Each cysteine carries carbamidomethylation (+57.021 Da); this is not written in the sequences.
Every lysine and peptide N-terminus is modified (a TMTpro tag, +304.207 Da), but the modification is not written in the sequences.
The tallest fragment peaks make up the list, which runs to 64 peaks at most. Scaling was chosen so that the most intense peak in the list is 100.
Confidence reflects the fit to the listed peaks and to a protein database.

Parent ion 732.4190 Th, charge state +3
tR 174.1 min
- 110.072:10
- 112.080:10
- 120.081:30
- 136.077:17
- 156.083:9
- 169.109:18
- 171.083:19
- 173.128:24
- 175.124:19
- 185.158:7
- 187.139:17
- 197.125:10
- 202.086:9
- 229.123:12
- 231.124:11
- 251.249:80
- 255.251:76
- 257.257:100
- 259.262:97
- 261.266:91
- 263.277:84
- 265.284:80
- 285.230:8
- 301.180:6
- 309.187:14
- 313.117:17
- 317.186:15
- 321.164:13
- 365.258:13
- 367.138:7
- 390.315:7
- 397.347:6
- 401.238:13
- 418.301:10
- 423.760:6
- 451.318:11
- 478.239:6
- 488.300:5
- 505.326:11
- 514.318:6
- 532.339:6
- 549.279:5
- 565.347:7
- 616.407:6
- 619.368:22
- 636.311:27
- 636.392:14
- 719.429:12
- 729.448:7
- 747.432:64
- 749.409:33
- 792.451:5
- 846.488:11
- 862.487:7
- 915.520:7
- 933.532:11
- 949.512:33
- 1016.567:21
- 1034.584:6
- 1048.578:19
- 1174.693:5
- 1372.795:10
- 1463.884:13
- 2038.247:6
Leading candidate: LSNQVSTIVSLLSTLCR
Conf.: secure, 99%
Modifications: only the fixed ones
Formula: C88[13C]7H168N24[15N]2O30S
Monoisotopic mass: 2194.2316 Da
Matched intensity: 22%
Backbone bonds with an ion: 13 of 16
Observed mass: 2194.235 Da
Marked peaks: 401.238 [VSTI internal]; 418.301 [b1]; 505.326 [b2]; 549.279 [y4]; 619.368 [b3]; 636.311 [y5]; 747.432 [b4]; 749.409 [y6]; 846.488 [b5]; 862.487 [y7]; 915.520 [b6-H2O]; 933.532 [b6]; 949.512 [y8]; 1016.567 [b7-H2O]; 1034.584 [b7]; 1048.578 [y9]

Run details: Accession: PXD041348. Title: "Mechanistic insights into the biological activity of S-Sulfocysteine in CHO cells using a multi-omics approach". The sample was sourced from Cricetulus griseus. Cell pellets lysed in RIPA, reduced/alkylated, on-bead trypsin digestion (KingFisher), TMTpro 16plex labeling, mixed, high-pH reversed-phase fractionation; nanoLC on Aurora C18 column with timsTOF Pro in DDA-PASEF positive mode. Sample conditions: run type: fraction series; strain: CHO-K1 GS; material: cells; extract: tryptic peptides, high pH reversed-phase fraction; fraction: fraction 4. Proteins were subjected to digestion with trypsin. The instrument in this experiment was timsTOF Pro.